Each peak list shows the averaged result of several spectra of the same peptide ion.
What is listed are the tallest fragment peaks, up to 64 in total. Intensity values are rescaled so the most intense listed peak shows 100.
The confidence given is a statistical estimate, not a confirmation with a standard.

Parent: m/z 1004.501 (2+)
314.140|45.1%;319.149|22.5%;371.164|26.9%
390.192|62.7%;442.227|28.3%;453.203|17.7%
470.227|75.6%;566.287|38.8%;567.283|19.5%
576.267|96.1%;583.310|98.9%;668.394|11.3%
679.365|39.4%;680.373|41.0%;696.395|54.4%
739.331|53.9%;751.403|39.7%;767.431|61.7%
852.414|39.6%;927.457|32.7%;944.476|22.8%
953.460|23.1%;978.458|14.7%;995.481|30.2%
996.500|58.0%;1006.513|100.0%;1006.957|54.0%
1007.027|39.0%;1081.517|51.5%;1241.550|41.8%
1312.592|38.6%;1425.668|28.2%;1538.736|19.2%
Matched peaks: y4 (390.192); y5 (576.267); y6 (739.331); y7 (852.414); y8 (953.460); y10 (1081.517); y11 (1241.550); y12 (1312.592); y13 (1425.668); y14 (1538.736); b3 (314.140); b4 (371.164); b5 (470.227); b6 (583.310); b7 (696.395); b8 (767.431); b9 (927.457); b5-NH3 (453.203); b6-NH3 (566.287); b7-NH3 (679.365); a7 (668.394); precursor-H2O^2+ (995.481); b6-NH3 isotope (567.283)
Top hit: NQAGVLLAC[Carbamidomethyl]GATLYWADGK, very strong
Modified residues: carbamidomethylation on C9; Molecular formula: C89H138N24O27S; Calculated mass: 2006.9884 Da; Explained intensity: 71%; Order not shown by the fragments: N1-A3, G10-A11, A16-K19

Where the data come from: The sample analysed here came from Zea mays. Fragmentation was done with CID.